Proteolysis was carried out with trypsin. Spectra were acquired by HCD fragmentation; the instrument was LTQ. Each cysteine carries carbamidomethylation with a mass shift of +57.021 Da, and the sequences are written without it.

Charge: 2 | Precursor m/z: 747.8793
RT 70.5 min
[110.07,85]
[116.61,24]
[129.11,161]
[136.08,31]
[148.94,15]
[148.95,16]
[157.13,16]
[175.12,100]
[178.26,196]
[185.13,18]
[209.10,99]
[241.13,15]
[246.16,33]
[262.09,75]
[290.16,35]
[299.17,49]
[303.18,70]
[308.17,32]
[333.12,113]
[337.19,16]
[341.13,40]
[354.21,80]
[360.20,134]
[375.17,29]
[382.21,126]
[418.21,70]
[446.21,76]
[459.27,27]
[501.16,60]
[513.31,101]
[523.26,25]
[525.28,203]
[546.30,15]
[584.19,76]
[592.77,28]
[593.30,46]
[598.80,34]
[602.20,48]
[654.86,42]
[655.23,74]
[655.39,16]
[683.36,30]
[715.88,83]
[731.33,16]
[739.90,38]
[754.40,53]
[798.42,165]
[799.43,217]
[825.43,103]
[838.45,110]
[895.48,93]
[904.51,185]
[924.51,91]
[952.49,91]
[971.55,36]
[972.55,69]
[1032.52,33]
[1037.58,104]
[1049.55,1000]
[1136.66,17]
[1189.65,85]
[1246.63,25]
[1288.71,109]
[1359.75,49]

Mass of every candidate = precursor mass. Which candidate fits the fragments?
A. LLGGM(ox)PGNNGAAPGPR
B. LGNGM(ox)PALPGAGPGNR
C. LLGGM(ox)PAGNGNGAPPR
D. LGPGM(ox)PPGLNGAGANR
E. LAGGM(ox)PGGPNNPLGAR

E, sequence LAGGM(ox)PGGPNNPLGAR.

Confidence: high, 99%
Interpreted peaks: 1049.55 [y11]; 525.28 [y11^2]; 382.21 [b5-64]; 333.12 [internal AGGM(ox)]; 838.45 [y8]; 513.31 [y5]; 175.12 [y1]; 895.48 [y9]; 952.49 [y10]; 715.88 [p-64^2]; 446.21 [b5]; 262.09 [internal GGM(ox)]; 418.21 [a5]; 303.18 [y3]; 299.17 [b4]; 593.30 [b8-64]; 598.80 [y12^2]; 246.16 [y2]; 1032.52 [y11-17]; 1246.63 [y14-64]; 185.13 [b2]; 157.13 [a2]